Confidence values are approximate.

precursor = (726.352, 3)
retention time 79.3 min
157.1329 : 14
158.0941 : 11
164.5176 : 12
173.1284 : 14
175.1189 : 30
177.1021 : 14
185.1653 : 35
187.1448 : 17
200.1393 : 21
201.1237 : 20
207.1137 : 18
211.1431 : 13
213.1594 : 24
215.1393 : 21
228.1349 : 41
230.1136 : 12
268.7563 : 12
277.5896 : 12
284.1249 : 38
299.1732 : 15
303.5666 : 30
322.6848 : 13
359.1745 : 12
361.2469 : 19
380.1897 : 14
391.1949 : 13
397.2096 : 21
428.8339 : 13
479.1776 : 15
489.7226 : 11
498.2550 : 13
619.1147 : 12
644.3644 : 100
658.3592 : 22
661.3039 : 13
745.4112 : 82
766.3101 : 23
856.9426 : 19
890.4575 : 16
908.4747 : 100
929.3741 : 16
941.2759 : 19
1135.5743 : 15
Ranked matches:
1) FSEDC[+71.0371]LYLNIYTPADLTK (fairly confident, 90%)
Formula: C99H149N21O32S; Calculated monoisotopic mass: 2176.0398 Da; Bond coverage: 7 of 17; Observed mass: 2176.034 Da; Order taken from the database: F1-D4, C5-L6, L8-I10, P13-D15, L16-K18
Fragment matches: 644.3644: y(6); 908.4747: y(8); 745.4112: y(7); 284.1249: PAD internal; 766.3101: b(6); 397.2096: PADL internal; 361.2469: y(3); 207.1137: a(2); 929.3741: b(7); 890.4575: y(8)-H2O; 479.1776: b(4); 322.6848: y(6)²⁺; 498.2550: PADLT internal

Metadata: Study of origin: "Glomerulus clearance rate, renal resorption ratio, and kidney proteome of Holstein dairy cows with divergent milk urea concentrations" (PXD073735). Sample origin: Bos taurus. Sample details: strain: German Holstein; material: kidney cortex and medulla; medium: total mixed ration, 15% crude protein. Digestion of the proteins employed trypsin. The spectra were recorded on Q Exactive HF.